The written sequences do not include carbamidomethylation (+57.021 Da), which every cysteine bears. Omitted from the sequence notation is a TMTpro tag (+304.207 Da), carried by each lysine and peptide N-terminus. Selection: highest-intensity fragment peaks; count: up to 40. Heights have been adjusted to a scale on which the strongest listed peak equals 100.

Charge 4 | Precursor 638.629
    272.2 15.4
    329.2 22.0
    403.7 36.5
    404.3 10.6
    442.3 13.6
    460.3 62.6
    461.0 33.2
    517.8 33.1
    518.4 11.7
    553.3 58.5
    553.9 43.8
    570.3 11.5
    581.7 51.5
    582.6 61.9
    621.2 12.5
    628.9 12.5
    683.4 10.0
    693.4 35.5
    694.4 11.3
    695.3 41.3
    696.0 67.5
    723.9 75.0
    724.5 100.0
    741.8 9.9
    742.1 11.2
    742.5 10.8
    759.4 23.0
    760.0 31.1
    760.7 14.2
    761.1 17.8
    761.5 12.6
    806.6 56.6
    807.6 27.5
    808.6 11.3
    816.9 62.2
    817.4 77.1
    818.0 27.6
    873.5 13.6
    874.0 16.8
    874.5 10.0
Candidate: LAGFLIDAGPVNSPVLLQIGPR
Conf.: 99%
Elemental formula: C112[13C]7H196N28[15N]2O31
Bonds covered: 11 of 21
From protein: Putative secreted protein (KY5_0172, A0A291Q0G6)
Residues: 360-381
Protein's organism: Streptomyces formicae
Stretches of unproven order: L1-F4, P10-L16, P21-R22
Assignments:
272.2	y2
329.2	y3
442.3	y4
518.4	a3
570.3	y5
683.4	y6
693.4	b4
694.4	b4 13C
695.3	y13^2
723.9	y14^2
759.4	y15^2
806.6	b5
807.6	b5 13C
817.4	y16^2
874.0	y17^2

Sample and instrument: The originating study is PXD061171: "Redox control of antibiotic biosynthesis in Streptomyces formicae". The sample derives from Streptomyces formicae. Sample details: material: whole-cell biomass; medium: SFM agar; time: 5 days growth. Proteolysis: trypsin. Instrument: Orbitrap Eclipse; fragmentation: CID. The fragment scans are low resolution (about ±0.5 m/z).